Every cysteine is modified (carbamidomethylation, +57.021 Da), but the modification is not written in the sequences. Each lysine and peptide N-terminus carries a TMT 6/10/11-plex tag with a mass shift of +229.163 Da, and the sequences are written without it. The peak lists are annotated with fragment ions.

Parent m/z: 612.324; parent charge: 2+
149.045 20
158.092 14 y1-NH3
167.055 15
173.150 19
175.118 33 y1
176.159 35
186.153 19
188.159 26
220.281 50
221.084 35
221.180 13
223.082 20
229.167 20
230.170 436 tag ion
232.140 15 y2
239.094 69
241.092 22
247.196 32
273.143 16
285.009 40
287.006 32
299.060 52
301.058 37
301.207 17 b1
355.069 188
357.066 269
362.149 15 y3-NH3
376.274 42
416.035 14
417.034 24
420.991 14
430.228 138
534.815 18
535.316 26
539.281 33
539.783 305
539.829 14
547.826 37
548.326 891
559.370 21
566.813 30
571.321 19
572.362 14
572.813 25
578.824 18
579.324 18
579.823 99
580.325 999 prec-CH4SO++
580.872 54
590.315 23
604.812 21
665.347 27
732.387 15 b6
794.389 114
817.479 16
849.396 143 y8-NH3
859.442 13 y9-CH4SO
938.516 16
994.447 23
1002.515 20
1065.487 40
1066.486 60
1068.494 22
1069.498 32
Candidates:
1. AGGM[Oxidation]GLIM[Oxidation]GR - 90%
Elemental formula: C47[13C]4H91N14[15N]O15S2
Bonds covered: 4 of 9
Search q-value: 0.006
Precursor neutral mass: 1222.633 Da
Residues the ladder does not order: G2-L6, I7-M8

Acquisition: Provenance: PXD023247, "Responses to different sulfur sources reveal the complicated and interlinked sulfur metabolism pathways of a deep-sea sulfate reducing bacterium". Sample: Oceanidesulfovibrio marinus. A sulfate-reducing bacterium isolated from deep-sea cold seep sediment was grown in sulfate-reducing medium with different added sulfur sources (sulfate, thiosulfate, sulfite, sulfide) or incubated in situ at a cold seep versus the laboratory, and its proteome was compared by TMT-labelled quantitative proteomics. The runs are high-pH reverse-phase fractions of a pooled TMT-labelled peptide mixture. Sample conditions: run type: fraction series; strain: CS1; material: cells. The protease used was trypsin. Setup: Q Exactive Plus, HCD.